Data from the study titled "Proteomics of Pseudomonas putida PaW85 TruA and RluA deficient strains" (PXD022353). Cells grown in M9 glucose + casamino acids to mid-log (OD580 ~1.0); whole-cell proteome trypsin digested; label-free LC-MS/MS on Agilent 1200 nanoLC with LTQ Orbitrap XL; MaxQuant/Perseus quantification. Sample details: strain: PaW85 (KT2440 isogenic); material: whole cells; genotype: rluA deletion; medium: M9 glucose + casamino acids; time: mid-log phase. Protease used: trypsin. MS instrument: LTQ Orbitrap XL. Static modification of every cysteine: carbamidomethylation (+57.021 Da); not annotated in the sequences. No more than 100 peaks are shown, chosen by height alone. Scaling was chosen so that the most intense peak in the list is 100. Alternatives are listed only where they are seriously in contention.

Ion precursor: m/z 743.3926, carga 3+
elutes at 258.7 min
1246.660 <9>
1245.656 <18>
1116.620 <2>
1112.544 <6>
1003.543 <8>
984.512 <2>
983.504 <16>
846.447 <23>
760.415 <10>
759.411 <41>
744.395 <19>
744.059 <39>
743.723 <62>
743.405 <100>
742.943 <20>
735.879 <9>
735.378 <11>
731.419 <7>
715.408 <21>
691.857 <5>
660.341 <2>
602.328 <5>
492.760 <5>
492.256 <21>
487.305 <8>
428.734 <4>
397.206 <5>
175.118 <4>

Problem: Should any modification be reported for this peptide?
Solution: Negative.

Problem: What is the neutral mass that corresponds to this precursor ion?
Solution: 2227.156 Da; that is (m/z − 1.00728) times 3.

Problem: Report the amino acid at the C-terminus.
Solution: Arginine, R.

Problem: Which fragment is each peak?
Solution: 175.118 y1, 602.328 y5, 715.408 y6, 846.447 y7, 983.504 y8, 492.256 y8++, 1112.544 y9, 735.378 y12++, 660.341 b6, 759.411 b7, 428.734 b8++, 1003.543 b9, 1116.620 b10, 1245.656 b11, 691.857 b12++, 731.419 a7, 492.760 y8++ iso1, 735.879 y12++ iso1, 760.415 b7 iso1, 984.512 y8 iso1, 1246.660 b11 iso1

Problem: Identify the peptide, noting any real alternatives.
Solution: ARFDIGVPFLEHMLDQIAR
Assignment confidence: almost certain
Other contenders: nothing close

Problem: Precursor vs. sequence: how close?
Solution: Theoretical m/z 743.3930; mass error -0.5 ppm.